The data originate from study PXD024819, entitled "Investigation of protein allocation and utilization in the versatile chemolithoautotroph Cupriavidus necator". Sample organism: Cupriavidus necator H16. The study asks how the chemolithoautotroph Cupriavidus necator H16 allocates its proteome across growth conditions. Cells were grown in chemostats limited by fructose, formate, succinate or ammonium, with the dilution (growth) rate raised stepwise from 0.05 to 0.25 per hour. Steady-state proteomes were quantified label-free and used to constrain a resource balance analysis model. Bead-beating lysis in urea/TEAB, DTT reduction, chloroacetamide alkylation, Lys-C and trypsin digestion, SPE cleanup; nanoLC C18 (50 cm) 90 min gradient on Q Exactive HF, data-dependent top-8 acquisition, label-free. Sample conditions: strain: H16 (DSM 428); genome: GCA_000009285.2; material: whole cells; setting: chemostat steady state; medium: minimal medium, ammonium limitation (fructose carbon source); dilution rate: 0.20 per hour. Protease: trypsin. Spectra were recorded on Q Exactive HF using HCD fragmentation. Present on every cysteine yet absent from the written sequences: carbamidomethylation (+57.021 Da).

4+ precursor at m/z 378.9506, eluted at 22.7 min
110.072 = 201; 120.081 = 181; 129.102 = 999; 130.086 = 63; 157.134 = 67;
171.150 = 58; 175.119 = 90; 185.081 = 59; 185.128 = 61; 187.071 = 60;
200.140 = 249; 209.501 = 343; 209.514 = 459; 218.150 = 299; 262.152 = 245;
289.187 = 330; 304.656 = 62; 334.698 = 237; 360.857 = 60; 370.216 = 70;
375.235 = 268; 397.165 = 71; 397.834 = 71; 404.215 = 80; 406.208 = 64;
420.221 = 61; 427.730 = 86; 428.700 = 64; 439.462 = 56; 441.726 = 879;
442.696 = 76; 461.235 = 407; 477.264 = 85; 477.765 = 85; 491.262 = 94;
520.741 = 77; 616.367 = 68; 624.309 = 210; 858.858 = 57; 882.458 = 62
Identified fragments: [(110.072, "imm H"), (200.140, "y_2-H2O"), (218.150, "y_2"), (289.187, "y_3"), (404.215, "y_4"), (441.726, "b_8²⁺"), (461.235, "y_5"), (491.262, "b_9²⁺")]
Sequence: HGKPYIADVAGDAKA
Confidence: fairly confident
Modifications: none; Calculated monoisotopic mass: 1511.7732 Da; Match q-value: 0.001; Order not fixed by the main ion series: H1-D8, K14-A15